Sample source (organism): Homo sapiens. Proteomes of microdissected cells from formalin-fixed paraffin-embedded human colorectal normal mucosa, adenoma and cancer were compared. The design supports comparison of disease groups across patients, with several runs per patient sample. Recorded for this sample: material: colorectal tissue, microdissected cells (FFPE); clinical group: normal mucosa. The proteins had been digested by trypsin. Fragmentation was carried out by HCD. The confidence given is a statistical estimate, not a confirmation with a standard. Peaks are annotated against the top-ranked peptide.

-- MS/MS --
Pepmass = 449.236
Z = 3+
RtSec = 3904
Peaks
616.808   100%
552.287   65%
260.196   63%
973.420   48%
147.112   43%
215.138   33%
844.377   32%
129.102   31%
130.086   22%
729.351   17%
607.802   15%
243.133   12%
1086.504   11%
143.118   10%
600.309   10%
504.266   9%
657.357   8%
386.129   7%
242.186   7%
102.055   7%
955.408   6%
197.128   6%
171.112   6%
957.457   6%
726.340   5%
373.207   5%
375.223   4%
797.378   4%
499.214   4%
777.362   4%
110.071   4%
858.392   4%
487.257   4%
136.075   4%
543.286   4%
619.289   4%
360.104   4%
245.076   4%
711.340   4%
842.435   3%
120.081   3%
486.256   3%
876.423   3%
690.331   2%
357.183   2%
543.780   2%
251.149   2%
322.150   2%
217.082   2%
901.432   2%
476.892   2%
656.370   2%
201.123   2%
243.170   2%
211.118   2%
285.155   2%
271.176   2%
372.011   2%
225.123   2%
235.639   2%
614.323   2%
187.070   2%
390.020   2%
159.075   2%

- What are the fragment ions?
  147.112 is y1, 260.196 is y2, 375.223 is y3, 504.266 is y4, 619.289 is y5, 690.331 is y6, 777.362 is y7, 876.423 is y8, 552.287 is y10^2, 616.808 is y11^2, 243.133 is b2, 235.639 is b4^2, 656.370 is b6, 842.435 is b8, 1086.504 is b10, 129.102 is y1-18, 130.086 is y1-17, 242.186 is y2-18, 243.170 is y2-17, 486.256 is y4-18, 543.286 is y10-18^2, 607.802 is y11-18^2, 225.123 is b2-18, 215.138 is a2, 159.075 is int(SA), 187.070 is int(AD), 217.082 is int(DE-28), 245.076 is int(DE), 360.104 is int(DED), 102.055 is imm(E)

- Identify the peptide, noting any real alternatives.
  IEARVSADEDLK, 99%

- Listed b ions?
  b2, b4, b6, b8 and b10.

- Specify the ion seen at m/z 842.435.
  The signal at m/z 842.435 is annotated b8: the first 8 residues (IEARVSAD), charge 1+.